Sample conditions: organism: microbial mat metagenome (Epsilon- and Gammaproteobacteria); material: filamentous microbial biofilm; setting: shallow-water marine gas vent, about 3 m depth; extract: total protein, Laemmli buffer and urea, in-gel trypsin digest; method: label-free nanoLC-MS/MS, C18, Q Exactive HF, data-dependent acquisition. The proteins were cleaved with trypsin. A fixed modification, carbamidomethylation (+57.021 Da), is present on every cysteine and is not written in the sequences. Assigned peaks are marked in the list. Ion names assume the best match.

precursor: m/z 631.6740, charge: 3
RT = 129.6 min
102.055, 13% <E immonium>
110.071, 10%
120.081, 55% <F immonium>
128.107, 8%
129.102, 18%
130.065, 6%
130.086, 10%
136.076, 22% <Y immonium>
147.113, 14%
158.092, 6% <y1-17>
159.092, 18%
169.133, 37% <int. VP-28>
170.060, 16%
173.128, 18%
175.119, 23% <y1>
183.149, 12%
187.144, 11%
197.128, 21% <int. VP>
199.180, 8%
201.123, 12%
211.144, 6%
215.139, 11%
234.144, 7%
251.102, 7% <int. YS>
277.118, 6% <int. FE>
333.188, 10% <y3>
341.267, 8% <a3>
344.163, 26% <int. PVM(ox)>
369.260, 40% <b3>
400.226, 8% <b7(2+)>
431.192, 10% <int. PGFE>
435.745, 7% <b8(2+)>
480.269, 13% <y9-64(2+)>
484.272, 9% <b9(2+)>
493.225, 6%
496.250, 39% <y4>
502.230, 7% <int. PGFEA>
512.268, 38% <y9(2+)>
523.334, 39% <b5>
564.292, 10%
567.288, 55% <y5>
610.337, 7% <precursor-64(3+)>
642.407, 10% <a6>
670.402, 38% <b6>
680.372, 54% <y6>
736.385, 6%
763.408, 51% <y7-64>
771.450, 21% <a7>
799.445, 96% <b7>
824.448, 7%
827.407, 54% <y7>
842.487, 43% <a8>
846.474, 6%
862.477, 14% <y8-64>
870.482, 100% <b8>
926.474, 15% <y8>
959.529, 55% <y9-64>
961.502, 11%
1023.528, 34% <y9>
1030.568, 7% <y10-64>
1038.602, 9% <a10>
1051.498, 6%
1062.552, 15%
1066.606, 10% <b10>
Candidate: RLVPGFEAPVM(ox)LAYSAR 0.99
Monoisotopic mass: 1891.9978 Da
Share of listed intensity explained: 82%
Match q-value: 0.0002
Neutral mass: 1892.000 Da
Order not fixed by the main ion series: R1-V3, P4-G5, S15-A16